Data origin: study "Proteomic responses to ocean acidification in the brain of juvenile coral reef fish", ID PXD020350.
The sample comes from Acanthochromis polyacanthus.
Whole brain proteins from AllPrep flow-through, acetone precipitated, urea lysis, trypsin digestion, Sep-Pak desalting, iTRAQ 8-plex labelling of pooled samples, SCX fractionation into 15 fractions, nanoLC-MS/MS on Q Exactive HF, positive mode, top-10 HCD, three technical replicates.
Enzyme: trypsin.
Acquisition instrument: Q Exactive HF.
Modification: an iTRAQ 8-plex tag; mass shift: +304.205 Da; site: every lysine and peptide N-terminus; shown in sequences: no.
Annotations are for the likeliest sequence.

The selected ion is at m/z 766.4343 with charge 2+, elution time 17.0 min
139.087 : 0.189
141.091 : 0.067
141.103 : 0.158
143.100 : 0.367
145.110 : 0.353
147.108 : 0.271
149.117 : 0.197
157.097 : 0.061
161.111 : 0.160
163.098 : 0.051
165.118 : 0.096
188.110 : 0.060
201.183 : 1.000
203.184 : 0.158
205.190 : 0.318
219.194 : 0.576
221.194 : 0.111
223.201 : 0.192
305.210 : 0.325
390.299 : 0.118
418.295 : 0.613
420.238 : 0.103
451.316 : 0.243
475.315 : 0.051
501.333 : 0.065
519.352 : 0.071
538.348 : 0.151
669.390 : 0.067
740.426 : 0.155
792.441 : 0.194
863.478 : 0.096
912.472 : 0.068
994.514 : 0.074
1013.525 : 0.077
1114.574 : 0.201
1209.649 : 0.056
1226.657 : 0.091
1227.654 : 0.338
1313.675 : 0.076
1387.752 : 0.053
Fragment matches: {"451.32": "y1", "538.35": "y2", "669.39": "y3", "740.43": "y4", "912.47": "y6", "1013.53": "y7", "1114.57": "y8", "418.30": "b1", "519.35": "b2", "792.44": "b5", "863.48": "b6", "994.51": "b7", "501.33": "b2-H2O", "390.30": "a1", "305.21": "whole tag"}
Candidates:
* ITTGDAMSK: 0.99
Theoretical neutral mass: 1530.8537 Da
Precursor error: +0.2 ppm
Explained intensity: 33%
Backbone bonds with an ion: 7 of 8
Protein's organism: Acanthochromis polyacanthus
Observed mass: 1530.854 Da
Order not shown by the fragments: G4-D5